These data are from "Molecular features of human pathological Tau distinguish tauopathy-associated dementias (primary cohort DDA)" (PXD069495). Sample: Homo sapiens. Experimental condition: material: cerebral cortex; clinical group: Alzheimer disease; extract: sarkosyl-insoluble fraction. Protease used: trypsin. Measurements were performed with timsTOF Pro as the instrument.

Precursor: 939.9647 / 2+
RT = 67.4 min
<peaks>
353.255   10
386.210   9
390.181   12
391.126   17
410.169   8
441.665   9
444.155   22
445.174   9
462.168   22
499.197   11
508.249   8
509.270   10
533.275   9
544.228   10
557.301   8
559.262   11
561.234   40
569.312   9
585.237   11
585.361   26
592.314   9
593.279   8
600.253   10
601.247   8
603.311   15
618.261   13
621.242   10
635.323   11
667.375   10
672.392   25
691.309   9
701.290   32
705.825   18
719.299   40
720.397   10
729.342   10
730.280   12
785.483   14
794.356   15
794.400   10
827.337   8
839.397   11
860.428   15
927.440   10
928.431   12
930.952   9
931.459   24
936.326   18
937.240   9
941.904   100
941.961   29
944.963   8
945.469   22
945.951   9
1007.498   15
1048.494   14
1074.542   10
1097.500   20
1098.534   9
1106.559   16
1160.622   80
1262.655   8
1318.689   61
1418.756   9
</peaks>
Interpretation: C(+71.04)DTAVGTPDYISPEVLK
Certainty: 99%
Other possibilities: nothing close
Formula: C82H131N19O29S | Error: +3.6 ppm | Matched intensity: 41% | Cleavages seen: 8 of 16 | Neutral mass: 1877.915 Da
Explained peaks:
- b3+, 391.126
- b4-H2O+, 444.155
- b4+, 462.168
- b5+, 561.234
- y5+, 585.361
- b6-H2O+, 600.253
- b6+, 618.261
- y6+, 672.392
- a7+, 691.309
- b7-H2O+, 701.290
- b7+, 719.299
- y7+, 785.483
- prec-H2O++, 930.952
- prec-NH3++, 931.459
- y10+, 1160.622
- y12+, 1318.689